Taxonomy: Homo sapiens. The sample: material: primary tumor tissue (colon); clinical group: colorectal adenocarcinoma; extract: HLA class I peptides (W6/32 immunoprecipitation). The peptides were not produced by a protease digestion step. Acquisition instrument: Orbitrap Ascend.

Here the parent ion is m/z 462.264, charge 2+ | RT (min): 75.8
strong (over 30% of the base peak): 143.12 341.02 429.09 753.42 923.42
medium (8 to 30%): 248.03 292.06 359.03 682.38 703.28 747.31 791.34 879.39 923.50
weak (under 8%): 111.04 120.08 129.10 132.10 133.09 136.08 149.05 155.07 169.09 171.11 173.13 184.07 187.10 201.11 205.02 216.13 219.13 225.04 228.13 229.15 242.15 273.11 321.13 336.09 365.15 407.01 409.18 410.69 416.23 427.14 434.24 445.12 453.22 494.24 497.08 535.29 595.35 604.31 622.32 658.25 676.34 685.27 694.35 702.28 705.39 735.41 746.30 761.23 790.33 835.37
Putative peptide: GLASKFTSL, firm
PTMs: none
Molecular formula: C42H70N10O13
Calculated mass: 922.5124 Da
Bond coverage: 5 of 8
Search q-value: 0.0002
Observed mass: 922.513 Da
Identified fragments: y7 753.42, a2 143.12, y6 682.38, y5 595.35, internal ASKF 434.24, b2 171.11, y2 219.13, y1 132.10, y7-H2O 735.41, imm(F) 120.08, b7 705.39, b3 242.15